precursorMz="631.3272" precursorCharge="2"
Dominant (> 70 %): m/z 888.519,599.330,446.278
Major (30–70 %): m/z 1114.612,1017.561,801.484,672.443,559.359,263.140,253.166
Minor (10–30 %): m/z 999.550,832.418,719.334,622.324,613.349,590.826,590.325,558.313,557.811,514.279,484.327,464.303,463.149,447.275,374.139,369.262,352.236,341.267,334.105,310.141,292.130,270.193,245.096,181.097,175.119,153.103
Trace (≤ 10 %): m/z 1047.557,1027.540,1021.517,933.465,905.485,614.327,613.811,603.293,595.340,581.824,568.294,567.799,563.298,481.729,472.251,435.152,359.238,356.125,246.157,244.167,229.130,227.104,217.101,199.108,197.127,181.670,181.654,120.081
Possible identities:
* M(+15.99)PESELISLAR | 99%
Elemental formula: C53H92N14O19S
Mass error: +1.2 ppm
Intensity explained: 60%
Cleavages seen: 10 of 10
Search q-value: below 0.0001
Precursor neutral mass: 1260.640 Da
Order not shown by the fragments: none
Fragment assignments:
175.119	y1
181.097	b2-CH4SO
199.108	internal-PE-CO
217.101	a2
227.104	internal-PE
229.130	y2-NH3
245.096	b2
246.157	y2
310.141	b3-CH4SO
356.125	b3-H2O
359.238	y3
374.139	b3
446.278	y4
557.811	y10^2+
558.313	y10^2+ iso1
559.359	y5
599.330	parent-CH4SO^2+
622.324	parent-H2O^2+
672.443	y6
801.484	y7
888.519	y8
999.550	y9-H2O
1017.561	y9
1114.612	y10

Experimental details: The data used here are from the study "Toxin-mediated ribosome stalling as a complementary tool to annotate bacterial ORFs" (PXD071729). The material is from Mycobacterium tuberculosis H37Rv. Digestion enzyme: trypsin. Spectrometer: Orbitrap Eclipse.